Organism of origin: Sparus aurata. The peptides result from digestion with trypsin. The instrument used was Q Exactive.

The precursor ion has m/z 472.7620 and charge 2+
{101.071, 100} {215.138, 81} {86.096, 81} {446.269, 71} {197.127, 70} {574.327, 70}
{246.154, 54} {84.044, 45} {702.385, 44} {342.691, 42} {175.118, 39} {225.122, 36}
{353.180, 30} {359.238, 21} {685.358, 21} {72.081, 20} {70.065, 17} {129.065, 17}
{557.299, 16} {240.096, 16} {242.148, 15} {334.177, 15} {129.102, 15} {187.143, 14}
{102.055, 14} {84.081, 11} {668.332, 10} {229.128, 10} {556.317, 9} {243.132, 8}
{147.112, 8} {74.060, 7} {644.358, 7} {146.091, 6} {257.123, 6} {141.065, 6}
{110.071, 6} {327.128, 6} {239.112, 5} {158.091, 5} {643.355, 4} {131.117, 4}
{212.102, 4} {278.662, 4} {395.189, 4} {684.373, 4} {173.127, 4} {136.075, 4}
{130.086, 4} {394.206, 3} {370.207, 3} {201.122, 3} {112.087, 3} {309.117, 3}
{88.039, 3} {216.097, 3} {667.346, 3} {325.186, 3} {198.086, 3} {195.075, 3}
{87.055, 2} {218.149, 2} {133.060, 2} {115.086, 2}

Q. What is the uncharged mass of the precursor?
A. The calculation (m/z − 1.00728) × 2 returns 943.509 Da.

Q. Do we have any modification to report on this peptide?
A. No, none.

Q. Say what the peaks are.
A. 84.04 [immonium E-H2O], 86.10 [immonium L/I], 101.07 [immonium Q], 102.06 [a1], 112.09 [immonium R-NH3], 158.09 [y1-NH3], 173.13 [int SI-CO], 175.12 [y1], 198.09 [int QS-H2O], 201.12 [int SI], 215.14 [a2], 216.10 [int QS], 225.12 [b2-H2O], 229.13 [y2-NH3], 242.15 [int LQ], 243.13 [b2], 246.15 [y2], 257.12 [int QQ], 278.66 [y5-H2O²⁺], 342.69 [y6-H2O²⁺], 353.18 [b3-H2O], 359.24 [y3], 370.21 [int LQQ], 446.27 [y4], 556.32 [y5-H2O], 557.30 [y5-NH3], 574.33 [y5], 684.37 [y6-H2O], 685.36 [y6-NH3], 702.39 [y6]

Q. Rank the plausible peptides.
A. ELQQSIAR, probability 99%

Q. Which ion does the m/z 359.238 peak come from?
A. Identity of m/z 359.238: y3 - the last 3 residues (IAR), charge 1+.

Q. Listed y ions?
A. y1, y2, y3, y4, y5 and y6.